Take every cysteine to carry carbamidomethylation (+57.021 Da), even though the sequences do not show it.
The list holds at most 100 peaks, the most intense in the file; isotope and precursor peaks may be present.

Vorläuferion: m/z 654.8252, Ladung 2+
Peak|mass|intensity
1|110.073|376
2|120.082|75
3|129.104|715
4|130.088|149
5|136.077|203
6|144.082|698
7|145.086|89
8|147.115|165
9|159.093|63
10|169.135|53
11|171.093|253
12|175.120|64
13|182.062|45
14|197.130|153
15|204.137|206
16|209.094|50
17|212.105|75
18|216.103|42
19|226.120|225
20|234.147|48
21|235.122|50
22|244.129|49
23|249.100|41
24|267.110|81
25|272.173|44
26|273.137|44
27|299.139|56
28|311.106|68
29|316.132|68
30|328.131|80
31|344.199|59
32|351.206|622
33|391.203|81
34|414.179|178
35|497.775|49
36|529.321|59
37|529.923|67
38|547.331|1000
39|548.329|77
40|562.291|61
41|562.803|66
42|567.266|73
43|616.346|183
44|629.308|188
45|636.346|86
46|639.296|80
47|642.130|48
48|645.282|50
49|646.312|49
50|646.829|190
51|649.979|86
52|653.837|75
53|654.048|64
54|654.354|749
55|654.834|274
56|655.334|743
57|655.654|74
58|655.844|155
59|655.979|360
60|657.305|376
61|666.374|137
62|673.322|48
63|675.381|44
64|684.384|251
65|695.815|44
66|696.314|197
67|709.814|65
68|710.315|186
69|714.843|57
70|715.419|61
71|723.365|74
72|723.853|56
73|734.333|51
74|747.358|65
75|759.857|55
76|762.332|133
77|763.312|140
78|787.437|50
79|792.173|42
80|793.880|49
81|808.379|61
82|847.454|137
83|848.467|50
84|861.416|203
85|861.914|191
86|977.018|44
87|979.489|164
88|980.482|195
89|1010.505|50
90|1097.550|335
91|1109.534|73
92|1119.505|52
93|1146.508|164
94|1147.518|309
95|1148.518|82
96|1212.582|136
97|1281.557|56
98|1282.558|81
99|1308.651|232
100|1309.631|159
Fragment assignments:
imm(H): 110.073
imm(F): 120.082
y1-H2O: 129.104
y1-NH3: 130.088
imm(Y): 136.077
y1: 147.115
y2: 204.137
b2: 212.105
b3: 299.139
internal PVF: 344.199
y3: 351.206
y5: 547.331
parent-NH3++: 646.312
y6: 684.384
a6: 734.333
b6: 762.332
y7: 847.454
y8: 1010.505
y9: 1097.550
parent: 1308.651
Best candidate: PNSYYHPVFGK (prob. 0.99)
PTMs: none
Chemical formula: C63H85N15O16
Calculated mass: 1307.6299 Da
Precursor mass error: +4.6 ppm
Bonds covered: 8 of 10

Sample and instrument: Organism(s): Homo sapiens. Fragmented by HCD.